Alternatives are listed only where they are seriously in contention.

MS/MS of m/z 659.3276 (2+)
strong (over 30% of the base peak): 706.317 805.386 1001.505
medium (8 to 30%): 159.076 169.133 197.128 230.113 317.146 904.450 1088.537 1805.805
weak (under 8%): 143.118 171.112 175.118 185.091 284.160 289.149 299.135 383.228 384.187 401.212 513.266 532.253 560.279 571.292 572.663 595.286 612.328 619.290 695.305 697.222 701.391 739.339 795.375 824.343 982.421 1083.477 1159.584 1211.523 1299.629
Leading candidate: SAASPVVSSMPER
Confidence in the match: 0.99
Next best: -
Calculated mass: 1316.6395 Da
Precursor mass error: +0.9 ppm
Share of listed intensity explained: 86%
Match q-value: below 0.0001
Protein match: Protein SON (SON, P18583)
Position in protein: 1766-1778
Protein's organism: Homo sapiens
Precursor neutral mass: 1316.641 Da
Peak annotations: b2+ (159.076), internal PV-CO (169.133), y1+ (175.118), internal SP (185.091), internal PV (197.128), b3+ (230.113), internal SPV (284.160), a4+ (289.149), b4-H2O+ (299.135), b4+ (317.146), internal SPVV (383.228), y3-NH3+ (384.187), y3+ (401.212), b6+ (513.266), y4+ (532.253), y11-H2O++ (571.292), b7+ (612.328), y5+ (619.290), y6+ (706.317), y7+ (805.386), y8+ (904.450), y9+ (1001.505), y10+ (1088.537), y11+ (1159.584)

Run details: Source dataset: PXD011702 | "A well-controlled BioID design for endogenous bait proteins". Species: Homo sapiens. Sample details: strain: HCT116; material: cells; treatment: doxorubicin and biotin; dose: doxorubicin 1 µM; biotin 50 µM; time: 24 h; medium: McCoy's 5A with dialyzed FBS; extract: streptavidin enrichment of biotinylated proteins. The proteins underwent trypsin digestion. Instrument used: Q Exactive. Note that fragments of known charge are reported as if singly charged.